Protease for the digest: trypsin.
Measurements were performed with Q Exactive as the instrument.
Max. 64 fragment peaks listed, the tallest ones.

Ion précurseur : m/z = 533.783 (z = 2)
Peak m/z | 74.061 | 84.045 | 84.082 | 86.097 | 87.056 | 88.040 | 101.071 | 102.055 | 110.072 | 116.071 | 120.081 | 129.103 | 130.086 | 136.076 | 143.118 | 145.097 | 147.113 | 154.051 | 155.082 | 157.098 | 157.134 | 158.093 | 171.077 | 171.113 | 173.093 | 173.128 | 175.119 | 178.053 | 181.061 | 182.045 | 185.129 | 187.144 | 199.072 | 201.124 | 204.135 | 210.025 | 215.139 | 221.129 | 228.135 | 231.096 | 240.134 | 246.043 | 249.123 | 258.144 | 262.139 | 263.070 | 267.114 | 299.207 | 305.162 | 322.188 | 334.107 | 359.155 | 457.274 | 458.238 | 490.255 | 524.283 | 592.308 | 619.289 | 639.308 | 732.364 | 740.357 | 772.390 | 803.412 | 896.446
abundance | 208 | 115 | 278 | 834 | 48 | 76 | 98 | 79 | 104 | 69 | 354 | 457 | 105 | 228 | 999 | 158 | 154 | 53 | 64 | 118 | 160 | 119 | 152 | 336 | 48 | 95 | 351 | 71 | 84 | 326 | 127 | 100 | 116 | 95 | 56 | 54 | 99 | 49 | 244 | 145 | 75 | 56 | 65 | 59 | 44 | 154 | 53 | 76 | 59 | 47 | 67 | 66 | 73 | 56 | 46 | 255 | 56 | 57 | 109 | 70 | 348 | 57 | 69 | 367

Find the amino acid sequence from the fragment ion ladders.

Precursor: m/z 533.783; charge: 2+; neutral mass: 1065.551 Da.

The y series is read from the C-terminus and starts from water plus a proton (19.018):
y1 175.119: +156.101 = R
y2 322.188: +147.069 = F
y4 524.283: +202.095 = perhaps A + M, or C + V, or T + T (order unknown)
y5 639.308: +115.025 = D
y6 740.357: +101.049 = T
y(n) 896.446: +156.089 = perhaps R, or G + V (order unknown)
Interval from the last y ion to the full peptide (MH+): 170.11 = perhaps A + V, or G + L/I (order unknown)

The b-ion series, read from the N-terminus, with a start of 1.007 (one proton):
b2 171.113: +170.106 = perhaps A + V, or G + L/I (order unknown)
b3 228.135: +57.022 = G

Across the two ladders, b 228.135 to the complement of y 740.357: 99.07 = V

Sequence with mass gaps: [gap 170.106]GVTD[gap 202.095]FR.

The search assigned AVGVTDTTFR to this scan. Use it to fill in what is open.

170.106 Da is AV, whose residues add up to 170.106.
202.095 Da is TT, whose residues add up to 202.095.
Peptide mass: 1065.545 Da (calculated).

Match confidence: high
Ion assignments: [(74.06, "immonium T"), (88.04, "immonium D"), (120.08, "immonium F"), (143.12, "a2"), (158.09, "y1-NH3"), (171.11, "b2"), (175.12, "y1"), (228.14, "b3"), (240.13, "int. GVT-H2O"), (258.14, "int. GVT"), (305.16, "y2-NH3"), (322.19, "y2"), (524.28, "y4"), (639.31, "y5"), (740.36, "y6"), (896.45, "y8")]